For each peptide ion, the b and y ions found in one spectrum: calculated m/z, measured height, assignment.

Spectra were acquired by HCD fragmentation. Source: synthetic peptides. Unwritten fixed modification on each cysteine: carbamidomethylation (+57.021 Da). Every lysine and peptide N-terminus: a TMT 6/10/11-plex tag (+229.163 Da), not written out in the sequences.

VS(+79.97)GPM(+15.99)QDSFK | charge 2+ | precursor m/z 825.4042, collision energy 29
329.239 669 b1
376.276 699 y1
496.237 270 b2
523.344 170 y2
549.279 30 y7++
553.258 80 b3
610.376 999 y3
725.403 220 y4
853.462 110 y5
1040.432 100 b7
1097.550 60 y7
1154.571 280 y8

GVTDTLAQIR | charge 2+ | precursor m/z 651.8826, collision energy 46
175.119 709 y1
287.192 430 b1
288.203 130 y2
386.260 300 b2
416.262 50 y3
487.299 210 y4
600.383 60 y5
602.335 999 b4
701.430 390 y6
703.382 659 b5
816.457 290 y7
887.504 100 b7

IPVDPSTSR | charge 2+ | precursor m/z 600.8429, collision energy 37
175.119 140 y1
262.151 10 y2
343.254 310 b1
440.307 20 b2
539.375 20 b3
547.283 999 y5
654.402 290 b4
858.432 210 y8
1026.567 20 b8

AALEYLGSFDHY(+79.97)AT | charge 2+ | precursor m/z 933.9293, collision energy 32
301.207 120 b1
372.244 120 b2
485.328 130 b3
571.191 210 y4
614.371 230 b4
686.218 70 y5
717.367 619 b11++
777.434 280 b5
838.882 999 b12++
874.400 549 b13++
890.518 240 b6
947.540 130 b7
977.340 70 y8
1034.572 150 b8
1181.640 40 b9
1253.487 40 y10
1296.667 470 b10